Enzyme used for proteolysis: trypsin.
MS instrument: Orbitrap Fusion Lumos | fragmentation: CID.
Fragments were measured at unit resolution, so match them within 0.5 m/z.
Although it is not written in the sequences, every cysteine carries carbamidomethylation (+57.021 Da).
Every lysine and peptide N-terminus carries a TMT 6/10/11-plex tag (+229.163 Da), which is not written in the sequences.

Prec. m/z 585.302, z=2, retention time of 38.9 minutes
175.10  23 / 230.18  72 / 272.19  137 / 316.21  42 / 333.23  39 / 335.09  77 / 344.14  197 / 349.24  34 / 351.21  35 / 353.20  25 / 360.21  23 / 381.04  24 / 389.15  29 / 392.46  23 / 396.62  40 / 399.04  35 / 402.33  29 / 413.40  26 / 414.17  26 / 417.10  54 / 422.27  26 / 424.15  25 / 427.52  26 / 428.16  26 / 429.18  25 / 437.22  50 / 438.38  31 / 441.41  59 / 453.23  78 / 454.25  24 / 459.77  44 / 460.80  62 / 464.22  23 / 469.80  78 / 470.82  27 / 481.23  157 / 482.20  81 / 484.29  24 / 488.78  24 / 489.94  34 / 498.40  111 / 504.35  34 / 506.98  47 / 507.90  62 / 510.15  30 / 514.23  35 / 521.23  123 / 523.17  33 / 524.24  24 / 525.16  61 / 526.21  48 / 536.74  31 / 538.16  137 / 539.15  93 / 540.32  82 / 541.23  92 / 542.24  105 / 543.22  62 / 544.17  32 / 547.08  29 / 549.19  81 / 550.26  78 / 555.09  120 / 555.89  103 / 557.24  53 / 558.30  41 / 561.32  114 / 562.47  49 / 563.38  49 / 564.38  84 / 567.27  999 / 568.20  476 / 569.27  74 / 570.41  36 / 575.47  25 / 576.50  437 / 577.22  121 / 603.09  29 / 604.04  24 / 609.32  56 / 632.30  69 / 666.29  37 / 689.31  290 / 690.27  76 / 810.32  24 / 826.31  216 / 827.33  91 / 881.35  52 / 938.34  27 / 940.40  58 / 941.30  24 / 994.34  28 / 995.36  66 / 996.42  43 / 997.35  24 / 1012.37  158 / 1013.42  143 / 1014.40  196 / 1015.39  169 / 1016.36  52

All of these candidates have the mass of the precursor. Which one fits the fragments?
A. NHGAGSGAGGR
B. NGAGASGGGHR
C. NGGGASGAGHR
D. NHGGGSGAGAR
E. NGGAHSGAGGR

NHGAGSGAGGR, candidate A. Counting the matched b and y ions gives 23 for A, 8 for B, 6 for C, 13 for D and 16 for E.

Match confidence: firm
Ions assigned:
- 576.50: p-H2O++
- 689.31: y9
- 826.31: y10
- 344.14: b1
- 481.23: b2
- 538.16: b3
- 272.19: y3-NH3 or y7-H2O++
- 521.23: b3-NH3
- 577.22: p-NH3++
- 561.32: y7
- 498.40: b10++
- 827.33: y10 isotope
- 453.23: a2
- 690.27: y9 isotope
- 632.30: y8
- 995.36: b10
- 609.32: b4
- 417.10: y5
- 881.35: b8
- 562.47: y7 isotope
- 996.42: b10 isotope
- 316.21: a1
- 666.29: b5
- 510.15: a3
- 938.34: b9
- 810.32: b7
- 360.21: y4
- 175.10: y1
- 464.22: b2-NH3